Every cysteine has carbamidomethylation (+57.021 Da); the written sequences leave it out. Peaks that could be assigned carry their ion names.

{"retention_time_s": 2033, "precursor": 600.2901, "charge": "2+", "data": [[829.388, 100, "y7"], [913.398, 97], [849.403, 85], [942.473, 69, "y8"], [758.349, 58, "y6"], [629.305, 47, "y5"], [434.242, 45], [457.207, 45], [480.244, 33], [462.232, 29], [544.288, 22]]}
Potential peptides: {"EQLAESYGFR": "fairly confident"}
Modified residues: none; Formula: C53H78N14O18; Mass error: +3.2 ppm; Intensity explained: 43%; Cleavages seen: 4 of 9; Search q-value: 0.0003; Protein: Omega-6 fatty acid desaturase, chloroplastic (FAD6, P46312); Protein positions: 86-95; Order not fixed by the main ion series: E1-Q2, S6-R10

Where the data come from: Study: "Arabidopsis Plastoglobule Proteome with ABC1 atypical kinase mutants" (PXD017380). Species: Arabidopsis thaliana. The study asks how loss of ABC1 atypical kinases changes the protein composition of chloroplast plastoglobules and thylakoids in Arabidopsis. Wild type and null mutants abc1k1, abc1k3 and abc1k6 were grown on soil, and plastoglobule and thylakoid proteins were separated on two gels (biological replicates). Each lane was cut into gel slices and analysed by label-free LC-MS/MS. Recorded for this sample: strain: Col-0; time: 2.5 weeks growth; medium: soil, 16 hour photoperiod. Peptides were generated by digestion with trypsin. The instrument used was Q Exactive.